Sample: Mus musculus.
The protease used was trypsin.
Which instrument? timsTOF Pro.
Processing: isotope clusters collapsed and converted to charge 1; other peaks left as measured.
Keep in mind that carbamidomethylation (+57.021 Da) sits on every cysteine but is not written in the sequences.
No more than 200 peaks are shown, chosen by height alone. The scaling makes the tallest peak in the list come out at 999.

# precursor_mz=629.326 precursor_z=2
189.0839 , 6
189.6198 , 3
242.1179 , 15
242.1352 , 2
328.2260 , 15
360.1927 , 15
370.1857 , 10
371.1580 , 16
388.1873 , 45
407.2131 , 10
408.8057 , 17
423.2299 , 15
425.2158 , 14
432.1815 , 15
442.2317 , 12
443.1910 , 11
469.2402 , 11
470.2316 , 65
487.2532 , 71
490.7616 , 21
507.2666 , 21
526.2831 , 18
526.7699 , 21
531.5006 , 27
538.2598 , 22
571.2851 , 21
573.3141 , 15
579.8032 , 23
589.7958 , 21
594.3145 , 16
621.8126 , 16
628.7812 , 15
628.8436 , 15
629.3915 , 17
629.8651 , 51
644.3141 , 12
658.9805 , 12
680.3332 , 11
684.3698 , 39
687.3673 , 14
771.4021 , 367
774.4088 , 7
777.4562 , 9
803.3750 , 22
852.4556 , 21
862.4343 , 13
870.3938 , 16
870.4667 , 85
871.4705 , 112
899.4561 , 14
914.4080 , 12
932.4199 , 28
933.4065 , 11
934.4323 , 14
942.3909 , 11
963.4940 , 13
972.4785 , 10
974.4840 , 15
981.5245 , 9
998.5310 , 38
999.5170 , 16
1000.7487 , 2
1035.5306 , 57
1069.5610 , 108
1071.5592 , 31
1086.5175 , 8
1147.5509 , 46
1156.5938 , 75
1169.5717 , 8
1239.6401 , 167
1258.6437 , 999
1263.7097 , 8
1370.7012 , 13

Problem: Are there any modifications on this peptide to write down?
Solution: No modification to report.

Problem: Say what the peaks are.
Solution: 189.08 -> b2, 242.12 -> b3-H2O, 371.16 -> b4-NH3, 388.19 -> b4, 469.24 -> b5-H2O, 470.23 -> y4, 487.25 -> b5, 490.76 -> y9-H2O 2+, 526.28 -> y10-H2O 2+, 526.77 -> y10-NH3 2+, 571.29 -> y5, 684.37 -> y6, 687.37 -> b7, 771.40 -> y7, 852.46 -> y8-H2O, 870.47 -> y8, 899.46 -> b9-H2O, 974.48 -> b10, 998.53 -> y9, 1069.56 -> y10, 1156.59 -> y11

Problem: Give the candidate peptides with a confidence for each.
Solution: TSAQVSLTEGHK
Probability correct: 0.99

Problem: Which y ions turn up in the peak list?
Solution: y4, y5, y6, y7, y8, y9, y10 and y11.

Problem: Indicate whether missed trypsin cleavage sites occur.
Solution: None.

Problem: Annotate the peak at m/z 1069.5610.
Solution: It is y10 at m/z 1069.5610: the last 10 residues (AQVSLTEGHK), charge 1+.